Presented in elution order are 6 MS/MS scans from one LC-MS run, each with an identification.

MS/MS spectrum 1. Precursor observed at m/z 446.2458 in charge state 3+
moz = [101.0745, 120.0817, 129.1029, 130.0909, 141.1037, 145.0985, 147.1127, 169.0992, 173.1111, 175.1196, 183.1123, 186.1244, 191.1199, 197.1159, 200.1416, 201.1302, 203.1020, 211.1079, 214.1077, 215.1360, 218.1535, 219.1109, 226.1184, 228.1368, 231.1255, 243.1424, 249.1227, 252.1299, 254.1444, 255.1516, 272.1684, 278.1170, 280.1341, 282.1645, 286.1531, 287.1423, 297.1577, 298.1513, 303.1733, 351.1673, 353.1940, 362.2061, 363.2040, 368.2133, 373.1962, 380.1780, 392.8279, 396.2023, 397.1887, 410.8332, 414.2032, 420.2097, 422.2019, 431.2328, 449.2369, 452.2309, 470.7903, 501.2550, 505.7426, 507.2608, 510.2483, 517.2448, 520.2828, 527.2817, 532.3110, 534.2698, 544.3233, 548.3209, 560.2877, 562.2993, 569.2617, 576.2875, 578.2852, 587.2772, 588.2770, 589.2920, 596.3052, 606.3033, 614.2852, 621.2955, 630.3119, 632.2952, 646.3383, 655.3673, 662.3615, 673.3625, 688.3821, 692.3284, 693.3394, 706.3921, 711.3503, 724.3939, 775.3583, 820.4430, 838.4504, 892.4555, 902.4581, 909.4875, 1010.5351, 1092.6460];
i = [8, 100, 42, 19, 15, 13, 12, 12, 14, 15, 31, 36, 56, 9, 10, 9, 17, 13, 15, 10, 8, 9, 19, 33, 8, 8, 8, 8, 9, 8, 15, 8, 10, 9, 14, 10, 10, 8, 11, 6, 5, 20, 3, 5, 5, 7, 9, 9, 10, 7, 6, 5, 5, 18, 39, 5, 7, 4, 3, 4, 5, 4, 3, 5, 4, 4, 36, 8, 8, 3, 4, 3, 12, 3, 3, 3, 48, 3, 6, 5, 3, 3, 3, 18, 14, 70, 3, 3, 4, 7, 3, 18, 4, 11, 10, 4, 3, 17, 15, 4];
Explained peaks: 147.1127 = y1; 218.1535 = y2; 362.2061 = y4; 449.2369 = y5; 596.3052 = y6; 724.3939 = y7; 838.4504 = y8; 909.4875 = y9; 1010.5351 = y10; 228.1368 = b2; 560.2877 = b11^2; 129.1029 = y1-18; 431.2328 = y5-18; 578.2852 = y6-18; 706.3921 = y7-18; 820.4430 = y8-18; 892.4555 = y9-17; 211.1079 = b2-17; 200.1416 = a2; 363.2040 = internal KFS; 120.0817 = imm F
Best hit: LNVTANKFSGSAK (0.99)

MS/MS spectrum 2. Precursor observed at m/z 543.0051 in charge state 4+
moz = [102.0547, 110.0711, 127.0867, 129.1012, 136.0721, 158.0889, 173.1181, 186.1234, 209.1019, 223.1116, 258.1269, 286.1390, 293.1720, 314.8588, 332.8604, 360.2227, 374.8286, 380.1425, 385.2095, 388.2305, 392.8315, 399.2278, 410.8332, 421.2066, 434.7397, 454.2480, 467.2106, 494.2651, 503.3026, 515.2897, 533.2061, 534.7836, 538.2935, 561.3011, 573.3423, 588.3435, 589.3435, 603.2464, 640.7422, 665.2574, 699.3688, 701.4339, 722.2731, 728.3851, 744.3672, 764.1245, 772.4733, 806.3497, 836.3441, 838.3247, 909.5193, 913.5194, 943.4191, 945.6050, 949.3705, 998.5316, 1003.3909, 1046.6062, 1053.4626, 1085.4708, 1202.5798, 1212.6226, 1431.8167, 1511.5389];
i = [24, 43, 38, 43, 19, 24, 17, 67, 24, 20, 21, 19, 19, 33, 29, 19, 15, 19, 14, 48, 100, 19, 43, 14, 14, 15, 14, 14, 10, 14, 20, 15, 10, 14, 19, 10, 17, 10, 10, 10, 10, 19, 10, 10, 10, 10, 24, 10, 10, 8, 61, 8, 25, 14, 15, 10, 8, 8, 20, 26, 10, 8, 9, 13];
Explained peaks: 388.2305 = y4; 588.3435 = y6; 701.4339 = y7; 772.4733 = y8; 909.5193 = y9; 1046.6062 = y10; 665.2574 = b6; 515.2897 = y10-17^2; 744.3672 = y14-17^2; 258.1269 = a3; 380.1425 = internal YDT; 102.0547 = imm E; 110.0711 = imm H
Best hit: MGPYDTEEEAHHAISIAAAR (0.90)

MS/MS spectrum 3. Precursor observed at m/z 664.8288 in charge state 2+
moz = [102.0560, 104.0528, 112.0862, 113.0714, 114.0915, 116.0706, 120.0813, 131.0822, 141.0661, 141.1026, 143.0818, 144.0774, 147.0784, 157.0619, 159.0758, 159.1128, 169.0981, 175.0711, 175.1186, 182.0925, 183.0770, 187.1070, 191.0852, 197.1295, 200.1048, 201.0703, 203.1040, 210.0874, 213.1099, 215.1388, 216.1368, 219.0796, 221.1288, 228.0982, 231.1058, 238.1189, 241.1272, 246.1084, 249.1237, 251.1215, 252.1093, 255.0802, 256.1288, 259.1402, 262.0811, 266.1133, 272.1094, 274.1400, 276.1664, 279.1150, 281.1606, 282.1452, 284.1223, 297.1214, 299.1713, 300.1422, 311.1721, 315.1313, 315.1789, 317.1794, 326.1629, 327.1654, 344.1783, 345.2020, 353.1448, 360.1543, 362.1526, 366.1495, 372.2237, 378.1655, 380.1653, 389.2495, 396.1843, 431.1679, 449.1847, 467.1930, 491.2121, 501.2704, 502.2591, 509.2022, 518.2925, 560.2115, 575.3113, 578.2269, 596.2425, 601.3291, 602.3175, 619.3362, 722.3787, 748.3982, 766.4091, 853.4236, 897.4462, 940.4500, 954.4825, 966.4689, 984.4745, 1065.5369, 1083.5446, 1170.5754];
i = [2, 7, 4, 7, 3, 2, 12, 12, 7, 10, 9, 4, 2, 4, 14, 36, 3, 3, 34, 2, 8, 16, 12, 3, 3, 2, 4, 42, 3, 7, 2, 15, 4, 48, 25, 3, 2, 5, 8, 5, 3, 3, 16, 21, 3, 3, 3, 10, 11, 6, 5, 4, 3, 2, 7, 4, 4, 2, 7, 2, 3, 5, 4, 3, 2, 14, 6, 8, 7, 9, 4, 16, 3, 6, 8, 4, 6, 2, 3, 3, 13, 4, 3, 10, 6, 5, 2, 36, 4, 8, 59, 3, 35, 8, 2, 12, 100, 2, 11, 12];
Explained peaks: 175.1186 = y1; 276.1664 = y2; 389.2495 = y3; 518.2925 = y4; 619.3362 = y5; 766.4091 = y6; 897.4462 = y7; 984.4745 = y8; 1083.5446 = y9; 1170.5754 = y10; 159.0758 = b2; 246.1084 = b3; 259.1402 = y2-17; 372.2237 = y3-17; 501.2704 = y4-17; 601.3291 = y5-18; 602.3175 = y5-17; 748.3982 = y6-18; 966.4689 = y8-18; 1065.5369 = y9-18; 141.0661 = b2-18; 228.0982 = b3-18; 327.1654 = b4-18; 131.0822 = a2; 157.0619 = internal SS-18; 159.1128 = internal SV-28; 169.0981 = internal SV-18; 175.0711 = internal SS; 187.1070 = internal SV; 191.0852 = internal SM-28; 197.1295 = internal IT-18; 201.0703 = internal SM-18; 215.1388 = internal IT; 219.0796 = internal SM; 221.1288 = internal FT-28; 249.1237 = internal FT; 251.1215 = internal MF-28; 256.1288 = internal SSV-18; 274.1400 = internal SSV; 279.1150 = internal MF; 344.1783 = internal TEI; 360.1543 = internal FTE-18; 362.1526 = internal MFT-18; 366.1495 = internal SMF; 378.1655 = internal FTE; 380.1653 = internal MFT; 467.1930 = internal SMFT; 509.2022 = internal MFTE; 102.0560 = imm E; 104.0528 = imm M; 112.0862 = imm R-17; 120.0813 = imm F
Best hit: ASSVSMFTEITR (0.99)

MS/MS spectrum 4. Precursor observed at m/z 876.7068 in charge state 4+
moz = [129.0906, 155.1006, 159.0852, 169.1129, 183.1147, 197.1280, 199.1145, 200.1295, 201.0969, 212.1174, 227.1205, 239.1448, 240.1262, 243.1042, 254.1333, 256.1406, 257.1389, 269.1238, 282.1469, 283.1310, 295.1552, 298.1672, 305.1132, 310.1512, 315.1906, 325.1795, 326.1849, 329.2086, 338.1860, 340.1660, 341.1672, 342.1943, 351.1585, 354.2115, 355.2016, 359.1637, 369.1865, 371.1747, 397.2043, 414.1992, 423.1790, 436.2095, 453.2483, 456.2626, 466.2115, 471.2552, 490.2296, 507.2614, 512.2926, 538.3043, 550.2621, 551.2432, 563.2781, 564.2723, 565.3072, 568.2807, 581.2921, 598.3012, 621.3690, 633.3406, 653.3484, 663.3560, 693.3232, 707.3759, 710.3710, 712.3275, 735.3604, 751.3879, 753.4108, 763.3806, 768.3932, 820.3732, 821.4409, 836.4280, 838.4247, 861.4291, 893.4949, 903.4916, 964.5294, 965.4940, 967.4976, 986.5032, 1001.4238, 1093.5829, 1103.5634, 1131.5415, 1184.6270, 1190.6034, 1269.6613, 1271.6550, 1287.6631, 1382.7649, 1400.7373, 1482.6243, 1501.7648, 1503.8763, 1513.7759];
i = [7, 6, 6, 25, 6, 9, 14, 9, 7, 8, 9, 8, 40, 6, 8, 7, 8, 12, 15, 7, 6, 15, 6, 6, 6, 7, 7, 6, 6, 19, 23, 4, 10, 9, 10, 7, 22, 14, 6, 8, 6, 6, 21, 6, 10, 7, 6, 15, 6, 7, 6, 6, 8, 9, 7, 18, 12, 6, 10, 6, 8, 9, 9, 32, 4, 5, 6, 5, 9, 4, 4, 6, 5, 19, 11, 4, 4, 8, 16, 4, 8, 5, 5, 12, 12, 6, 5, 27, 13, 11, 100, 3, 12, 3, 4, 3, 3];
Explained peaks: 507.2614 = y5; 254.1333 = y5^2; 707.3759 = y7; 836.4280 = y8; 964.5294 = y9; 1093.5829 = y10; 1190.6034 = y11; 1287.6631 = y12; 1400.7373 = y13; 751.3879 = y14^2; 471.2552 = b6; 710.3710 = b9; 490.2296 = y5-17; 1269.6613 = y12-18; 1382.7649 = y13-18; 453.2483 = b6-18; 1501.7648 = b16-17; 397.2043 = internal AEPV
Best hit: AGISAAPAAEPVQQQVPTTNATLPPEKESIFGGAR (0.90)

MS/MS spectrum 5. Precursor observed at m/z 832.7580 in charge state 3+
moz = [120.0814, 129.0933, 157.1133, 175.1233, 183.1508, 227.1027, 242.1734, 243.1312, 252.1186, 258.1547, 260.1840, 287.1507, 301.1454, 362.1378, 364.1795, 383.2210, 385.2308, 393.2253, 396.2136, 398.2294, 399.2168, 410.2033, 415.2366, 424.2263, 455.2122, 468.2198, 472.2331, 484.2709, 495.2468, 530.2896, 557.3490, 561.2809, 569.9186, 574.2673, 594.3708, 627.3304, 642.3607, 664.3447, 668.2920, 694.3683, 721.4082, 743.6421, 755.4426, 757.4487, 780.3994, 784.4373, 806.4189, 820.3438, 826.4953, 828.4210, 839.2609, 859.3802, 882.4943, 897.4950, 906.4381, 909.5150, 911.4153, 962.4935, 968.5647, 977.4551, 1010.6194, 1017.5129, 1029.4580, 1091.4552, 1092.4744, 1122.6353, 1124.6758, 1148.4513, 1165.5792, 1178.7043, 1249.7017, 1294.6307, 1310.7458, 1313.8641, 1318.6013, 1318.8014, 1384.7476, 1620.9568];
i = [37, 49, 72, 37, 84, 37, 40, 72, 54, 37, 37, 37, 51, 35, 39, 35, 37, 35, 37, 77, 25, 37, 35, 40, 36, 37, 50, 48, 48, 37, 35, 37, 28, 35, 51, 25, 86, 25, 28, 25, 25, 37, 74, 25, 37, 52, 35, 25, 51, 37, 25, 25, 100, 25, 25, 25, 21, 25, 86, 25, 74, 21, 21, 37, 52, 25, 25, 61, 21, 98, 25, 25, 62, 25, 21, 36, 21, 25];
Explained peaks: 175.1233 = y1; 642.3607 = y6; 755.4426 = y7; 826.4953 = y8; 968.5647 = y10; 1178.7043 = y12; 1249.7017 = y13; 1091.4552 = b10; 1318.6013 = b13; 120.0814 = imm F
Best hit: STTFMNHSGQGVAPIAAALGIPAER (0.90)

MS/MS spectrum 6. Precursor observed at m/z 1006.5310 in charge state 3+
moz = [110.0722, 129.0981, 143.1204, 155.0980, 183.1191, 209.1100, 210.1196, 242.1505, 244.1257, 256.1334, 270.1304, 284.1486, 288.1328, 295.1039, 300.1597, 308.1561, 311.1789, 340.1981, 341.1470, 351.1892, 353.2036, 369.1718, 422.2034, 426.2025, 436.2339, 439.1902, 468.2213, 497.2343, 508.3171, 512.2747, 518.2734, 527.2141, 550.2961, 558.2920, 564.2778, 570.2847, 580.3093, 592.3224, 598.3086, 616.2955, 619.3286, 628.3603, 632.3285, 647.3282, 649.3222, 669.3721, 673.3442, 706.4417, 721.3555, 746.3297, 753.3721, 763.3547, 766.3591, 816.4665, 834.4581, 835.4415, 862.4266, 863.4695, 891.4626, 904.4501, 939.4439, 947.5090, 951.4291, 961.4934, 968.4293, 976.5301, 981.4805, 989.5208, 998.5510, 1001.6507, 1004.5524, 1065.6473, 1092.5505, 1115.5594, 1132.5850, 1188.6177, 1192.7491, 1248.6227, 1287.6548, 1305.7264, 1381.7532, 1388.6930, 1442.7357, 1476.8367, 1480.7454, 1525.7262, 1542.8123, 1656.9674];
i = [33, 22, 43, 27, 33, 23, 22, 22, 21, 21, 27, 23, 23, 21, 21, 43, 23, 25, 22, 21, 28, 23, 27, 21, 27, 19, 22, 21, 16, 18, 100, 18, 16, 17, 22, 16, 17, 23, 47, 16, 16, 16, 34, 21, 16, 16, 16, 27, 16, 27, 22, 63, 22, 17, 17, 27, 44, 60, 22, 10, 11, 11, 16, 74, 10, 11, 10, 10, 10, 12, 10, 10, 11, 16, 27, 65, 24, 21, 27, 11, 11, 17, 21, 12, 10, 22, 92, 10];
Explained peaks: 518.2734 = y5; 763.3547 = y7; 862.4266 = y8; 961.4934 = y9; 1188.6177 = y12; 1542.8123 = y16; 989.5208 = y21^2; 242.1505 = b3; 746.3297 = y7-17; 580.3093 = b12-18^2; 143.1204 = a2; 110.0722 = imm H
Best hit: AVATEGLEGIVHAGGIPGTVGGLVVMNGGTQR (0.90)

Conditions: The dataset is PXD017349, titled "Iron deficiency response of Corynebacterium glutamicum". Species sampled: Corynebacterium glutamicum ATCC 13032. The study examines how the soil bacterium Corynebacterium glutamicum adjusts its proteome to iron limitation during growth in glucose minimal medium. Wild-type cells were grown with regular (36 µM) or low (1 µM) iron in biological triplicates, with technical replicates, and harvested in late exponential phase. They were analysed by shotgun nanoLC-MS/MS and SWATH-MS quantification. Cells disrupted by bead beating; soluble proteins digested in solution with trypsin; ultrafiltered through a 10 kDa filter; nanoLC-MS/MS shotgun (DDA) and SWATH-MS on a TripleTOF 6600. Recorded for this sample: strain: ATCC 13032; genotype: wild type; material: cells; medium: glucose minimal medium; time: late exponential phase; treatment: regular iron; dose: 36 µM iron. Digest: trypsin. Acquisition instrument: TripleTOF 6600.